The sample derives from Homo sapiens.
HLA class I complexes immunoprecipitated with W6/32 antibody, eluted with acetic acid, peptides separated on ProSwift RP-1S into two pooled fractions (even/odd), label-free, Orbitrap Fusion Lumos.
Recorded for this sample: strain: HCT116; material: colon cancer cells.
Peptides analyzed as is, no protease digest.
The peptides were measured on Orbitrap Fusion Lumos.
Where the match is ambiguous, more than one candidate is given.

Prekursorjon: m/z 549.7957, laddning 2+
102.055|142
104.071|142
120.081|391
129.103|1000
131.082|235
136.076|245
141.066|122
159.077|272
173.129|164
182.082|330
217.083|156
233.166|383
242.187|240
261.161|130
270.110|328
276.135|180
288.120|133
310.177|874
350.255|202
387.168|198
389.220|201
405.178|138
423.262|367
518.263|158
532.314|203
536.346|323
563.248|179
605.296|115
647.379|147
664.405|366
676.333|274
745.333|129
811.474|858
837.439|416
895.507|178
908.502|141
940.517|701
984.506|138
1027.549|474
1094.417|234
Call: ASEFQILKY
Confidence: near certain, 99%
Other candidates: -
Molecular formula: C52H79N11O15
Calculated mass: 1097.5757 Da
Error: +1.0 ppm
Matched intensity: 69%
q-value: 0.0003
Taxon: Homo sapiens
Fragment ions: 102.055 immonium E | 120.081 immonium F | 131.082 a2+ | 136.076 immonium Y | 141.066 b2-H2O+ | 159.077 b2+ | 182.082 y1+ | 217.083 internal-SE | 242.187 internal-LK | 270.110 b3-H2O+ | 276.135 internal-FQ | 288.120 b3+ | 310.177 y2+ | 387.168 internal-EFQ-H2O | 389.220 internal-FQI | 405.178 internal-EFQ | 423.262 y3+ | 518.263 internal-EFQI | 536.346 y4+ | 563.248 b5+ | 647.379 y5-NH3+ | 664.405 y5+ | 676.333 b6+ | 811.474 y6+ | 940.517 y7+ | 1027.549 y8+